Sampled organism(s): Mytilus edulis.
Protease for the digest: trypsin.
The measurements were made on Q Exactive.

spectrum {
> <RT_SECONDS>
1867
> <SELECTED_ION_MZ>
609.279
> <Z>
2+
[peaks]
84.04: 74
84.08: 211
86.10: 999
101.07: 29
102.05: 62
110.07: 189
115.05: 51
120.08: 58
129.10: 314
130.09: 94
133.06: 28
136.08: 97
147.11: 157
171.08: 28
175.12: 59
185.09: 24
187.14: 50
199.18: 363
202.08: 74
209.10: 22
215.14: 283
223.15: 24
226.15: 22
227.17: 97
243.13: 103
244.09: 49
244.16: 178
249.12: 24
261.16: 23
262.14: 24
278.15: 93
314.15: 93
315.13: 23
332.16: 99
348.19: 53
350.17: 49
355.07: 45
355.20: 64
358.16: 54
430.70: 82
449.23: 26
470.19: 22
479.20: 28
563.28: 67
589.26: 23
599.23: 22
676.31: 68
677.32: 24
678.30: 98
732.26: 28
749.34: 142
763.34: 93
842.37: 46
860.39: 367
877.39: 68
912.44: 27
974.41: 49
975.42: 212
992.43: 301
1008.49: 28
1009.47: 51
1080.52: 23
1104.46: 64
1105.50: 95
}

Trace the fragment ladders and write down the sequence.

The neutral mass of the precursor (m/z 609.279, 2+) is 1216.543 Da.

From a start of water plus a proton (19.018), the y ions read from the C-terminal end:
y1 147.11: +128.09 = K
y2 244.16: +97.05 = P
y? 676.31: +432.15 = a gap that this step does not resolve
y? 763.34: +87.03 = S
y? 860.39: +97.05 = P
y? 975.42: +115.03 = D
y? 1104.46: +129.04 = E
Last y -> MH+ (whole peptide): 113.09 = L/I

We read the b series from the N-terminus, starting from a proton (1.007):
b2 243.13: +242.12 = a gap (could be E + L/I, or K + N, in either order)
b3 358.16: +115.03 = D
b? 974.41: +616.25 = a gap that this step does not resolve
MH+ less water exceeds the last b ion by 225.13, corresponding to a gap (could be K + P, or P + Q, in either order)

Together the steps give LEDPS<432.15>PK, with each open stretch written as its mass. L is written for L/I.

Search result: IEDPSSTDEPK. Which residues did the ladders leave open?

- STDE: calculated 432.149, observed 432.15
Calculated mass 1216.546 Da; observed 1216.543 Da.

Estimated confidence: 99%
Identified fragments:
84.04 → E-H2O immonium
84.08 → K-NH3 immonium
86.10 → L/I immonium
102.05 → E immonium
129.10 → y1-H2O
130.09 → y1-NH3
147.11 → y1
185.09 → int PS
215.14 → a2
226.15 → y2-H2O
243.13 → b2
244.16 → y2
355.20 → y3-H2O
358.16 → b3
430.70 → y8^2
676.31 → y6
763.34 → y7
842.37 → y8-H2O
860.39 → y8
974.41 → b9
975.42 → y9
1104.46 → y10
Probably co-isolated: LLDQADNTSNK, charge 2, m/z 609.80; its peaks: b2 227.17, y2 261.16, y3 348.19, y4 449.23, y5 563.28, y6 678.30, y7 749.34, y8 877.39, y9 992.43, y10 1105.50